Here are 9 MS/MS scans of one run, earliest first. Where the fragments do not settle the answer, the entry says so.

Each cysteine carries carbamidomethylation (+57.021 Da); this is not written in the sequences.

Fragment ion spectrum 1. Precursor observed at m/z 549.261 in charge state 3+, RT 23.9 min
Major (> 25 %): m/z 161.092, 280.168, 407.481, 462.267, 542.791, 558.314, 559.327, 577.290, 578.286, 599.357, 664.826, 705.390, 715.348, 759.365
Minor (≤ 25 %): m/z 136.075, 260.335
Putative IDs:
#1 (ac)-SSTDEHIEKDISSR, 90%
Mods: acetylation on the N-terminus; Elemental formula: C66H108N20O29; Share of listed intensity explained: 49%; Bond coverage: 6 of 13; Source protein: ATP-dependent permease PDR12 (PDR12, Q02785); Measured neutral mass: 1644.761 Da
Matched peaks: y4+ 462.267 | y5+ 577.290 | y6+ 705.390 | y9++ 542.791 | y11++ 664.826 | y12++ 715.348

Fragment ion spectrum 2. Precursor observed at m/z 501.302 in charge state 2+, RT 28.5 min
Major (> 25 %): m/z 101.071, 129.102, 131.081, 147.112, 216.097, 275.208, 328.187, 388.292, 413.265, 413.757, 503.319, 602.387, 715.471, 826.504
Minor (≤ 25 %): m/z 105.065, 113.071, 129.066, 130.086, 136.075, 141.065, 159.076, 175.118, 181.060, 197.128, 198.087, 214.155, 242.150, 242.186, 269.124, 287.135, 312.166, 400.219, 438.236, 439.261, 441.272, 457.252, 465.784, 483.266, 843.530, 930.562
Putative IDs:
#1 KIQEDLKK, 85%
#2 QKIEDLKK, 10%
Mods: none; Elemental formula: C44H80N12O14; Share of listed intensity explained: 32%; Bond coverage: 5 of 7; Source protein: Ubiquitin-like-specific protease 1 (ULP1, Q02724); Measured neutral mass: 1000.589 Da
Matched peaks for the first candidate: y1+ 147.112 | y2+ 275.208 | y3+ 388.292 | y4+ 503.319 | b2+ 242.186 | y1-H2O+ 129.102 | y1-NH3+ 130.086 | imm Q 101.071

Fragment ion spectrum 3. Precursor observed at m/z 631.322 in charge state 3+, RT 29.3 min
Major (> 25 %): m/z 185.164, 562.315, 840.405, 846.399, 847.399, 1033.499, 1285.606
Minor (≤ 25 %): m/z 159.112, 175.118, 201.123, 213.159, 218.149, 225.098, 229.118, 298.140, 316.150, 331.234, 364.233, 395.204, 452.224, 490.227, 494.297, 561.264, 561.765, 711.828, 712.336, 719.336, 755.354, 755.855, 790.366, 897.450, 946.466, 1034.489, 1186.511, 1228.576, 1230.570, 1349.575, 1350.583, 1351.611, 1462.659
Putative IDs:
#1 VIAVSHGPSGSNYEYLAK, 90%
Mods: none; Elemental formula: C85H130N22O27; Share of listed intensity explained: 46%; Bond coverage: 8 of 17; Source protein: Glutathione-specific gamma-glutamylcyclotransferase (GCG1, P32656); Measured neutral mass: 1890.944 Da
Matched peaks: y2+ 218.149 | y3+ 331.234 | y4+ 494.297 | y11+ 1228.576 | y12+ 1285.606 | y13++ 711.828 | y14++ 755.354 | y16++ 840.405 | b2+ 213.159 | y2-NH3+ 201.123 | a2+ 185.164 | internal SH 225.098 | internal AVSH 395.204 | y14++ iso1 755.855

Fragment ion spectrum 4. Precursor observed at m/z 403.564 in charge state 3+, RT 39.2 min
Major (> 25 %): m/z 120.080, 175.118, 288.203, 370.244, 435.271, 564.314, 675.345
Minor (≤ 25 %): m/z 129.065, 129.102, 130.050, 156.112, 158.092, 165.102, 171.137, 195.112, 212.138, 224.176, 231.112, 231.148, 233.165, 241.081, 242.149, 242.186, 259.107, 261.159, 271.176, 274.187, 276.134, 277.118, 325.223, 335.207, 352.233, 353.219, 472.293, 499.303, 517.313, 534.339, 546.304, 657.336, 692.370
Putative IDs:
#1 KLQFQEFLR, 99%
Mods: none; Elemental formula: C57H89N15O14; Share of listed intensity explained: 75%; Bond coverage: 7 of 8; Source protein: Small ribosomal subunit protein uS4m (NAM9, P27929); Measured neutral mass: 1207.670 Da
Matched peaks: y1+ 175.118 | y2+ 288.203 | y3+ 435.271 | y4+ 564.314 | y5+ 692.370 | b2+ 242.186 | b3+ 370.244 | b4+ 517.313 | y1-NH3+ 158.092 | y2-NH3+ 271.176 | y4-H2O+ 546.304 | y5-NH3+ 675.345 | b2-H2O+ 224.176 | b3-H2O+ 352.233 | b3-NH3+ 353.219 | b4-H2O+ 499.303 | internal FL-CO 233.165 | internal LQ 242.149 | internal EF-H2O 259.107 | internal FL 261.159 | internal QF 276.134 | internal EF 277.118 | imm F 120.080

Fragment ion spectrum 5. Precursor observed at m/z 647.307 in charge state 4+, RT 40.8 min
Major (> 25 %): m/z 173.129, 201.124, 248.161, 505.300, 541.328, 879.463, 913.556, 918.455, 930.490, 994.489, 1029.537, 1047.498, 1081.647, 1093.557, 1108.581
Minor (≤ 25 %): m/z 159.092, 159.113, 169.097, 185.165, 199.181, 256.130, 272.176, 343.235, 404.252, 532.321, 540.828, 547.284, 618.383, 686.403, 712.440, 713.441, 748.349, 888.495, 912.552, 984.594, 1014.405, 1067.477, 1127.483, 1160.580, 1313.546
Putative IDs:
#1 WLNCHAVTSDEILEGLNDDEKK, 90%
Mods: only the fixed ones; Elemental formula: C110H172N30O40S; Share of listed intensity explained: 14%; Bond coverage: 5 of 21; Source protein: Nucleolar protein 4 (NOP4, P37838); Measured neutral mass: 2585.199 Da
Matched peaks: y3+ 404.252 | y6+ 748.349 | y8+ 918.455 | y9+ 1047.498 | y10+ 1160.580 | a2+ 272.176 | imm W 159.092

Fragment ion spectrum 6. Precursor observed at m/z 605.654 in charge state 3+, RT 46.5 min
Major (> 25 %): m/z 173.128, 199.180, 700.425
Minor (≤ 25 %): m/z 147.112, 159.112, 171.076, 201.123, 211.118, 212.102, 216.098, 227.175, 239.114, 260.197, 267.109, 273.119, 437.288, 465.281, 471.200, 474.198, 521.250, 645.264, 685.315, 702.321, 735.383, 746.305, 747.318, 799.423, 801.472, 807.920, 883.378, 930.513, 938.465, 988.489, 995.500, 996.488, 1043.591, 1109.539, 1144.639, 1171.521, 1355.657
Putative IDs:
#1 SIGFEHTIELDELAIK, 90%
Mods: none; Elemental formula: C82H131N19O27; Share of listed intensity explained: 39%; Bond coverage: 7 of 15; Source protein: U3 small nucleolar RNA-associated protein 20 (UTP20, P35194); Measured neutral mass: 1813.940 Da
Matched peaks: y1+ 147.112 | y2+ 260.197 | y7+ 801.472 | y8+ 930.513 | y9+ 1043.591 | y10+ 1144.639 | y14++ 807.920 | b2+ 201.123 | b9-H2O+ 996.488 | a2+ 173.128 | internal GFEH 471.200

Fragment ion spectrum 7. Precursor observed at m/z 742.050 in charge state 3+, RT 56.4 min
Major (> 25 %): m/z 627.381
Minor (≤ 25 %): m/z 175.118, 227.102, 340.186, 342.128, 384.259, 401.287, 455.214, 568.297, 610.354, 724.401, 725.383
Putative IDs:
#1 ETGLEEQPEVADISVLPEIR, 60%
Measured neutral mass: 2223.128 Da
Matched peaks: y1+ 175.118 | y5+ 627.381 | y5-NH3+ 610.354 | internal PE 227.102 | internal LPE 340.186

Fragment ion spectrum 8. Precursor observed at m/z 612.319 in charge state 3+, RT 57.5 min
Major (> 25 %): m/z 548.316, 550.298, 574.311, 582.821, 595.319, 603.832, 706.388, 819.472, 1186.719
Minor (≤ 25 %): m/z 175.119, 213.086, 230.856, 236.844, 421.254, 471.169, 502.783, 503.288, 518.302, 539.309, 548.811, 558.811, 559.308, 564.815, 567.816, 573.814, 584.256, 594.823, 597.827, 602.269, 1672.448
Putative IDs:
#1 ETEELISDVLGVEVFR, 90%
Mods: none; Elemental formula: C81H131N19O29; Share of listed intensity explained: 35%; Bond coverage: 6 of 15; Source protein: Eukaryotic translation initiation factor 6 (TIF6, Q12522); Measured neutral mass: 1833.935 Da
Matched peaks: y1+ 175.119 | y3+ 421.254 | y4+ 550.298 | y6+ 706.388 | y7+ 819.472 | b5+ 602.269 | b2-H2O+ 213.086 | b4-H2O+ 471.169 | b5-H2O+ 584.256

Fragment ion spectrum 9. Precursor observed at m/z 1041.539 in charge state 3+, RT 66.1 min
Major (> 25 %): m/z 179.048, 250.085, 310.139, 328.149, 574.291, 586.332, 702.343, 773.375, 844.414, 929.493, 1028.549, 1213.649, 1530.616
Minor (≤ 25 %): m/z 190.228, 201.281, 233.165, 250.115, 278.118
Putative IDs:
#1 NYSTTQEILEFITAAQVANVELTPSNIR, 60%
Measured neutral mass: 3121.595 Da
Matched peaks: y5+ 586.332 | y8+ 929.493 | y11+ 1213.649 | b2+ 278.118 | y19-NH3++ 1028.549 | a2+ 250.115

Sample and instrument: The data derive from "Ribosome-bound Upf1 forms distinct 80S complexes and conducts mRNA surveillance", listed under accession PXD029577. Source species: Saccharomyces cerevisiae. The study asks when and how the nonsense-mediated mRNA decay factors Upf1, Upf2 and Upf3 associate with ribosomes in yeast. FLAG-tagged wild-type and mutant Upf proteins were immunopurified with their bound ribosomes, and the input and immunopurified ribosome fractions were analysed by mass spectrometry. Biological triplicates of each strain were measured in technical triplicate. Sample details: method: Orbitrap Fusion Lumos, C-terminal FLAG tag dataset. The enzyme used for digestion was trypsin.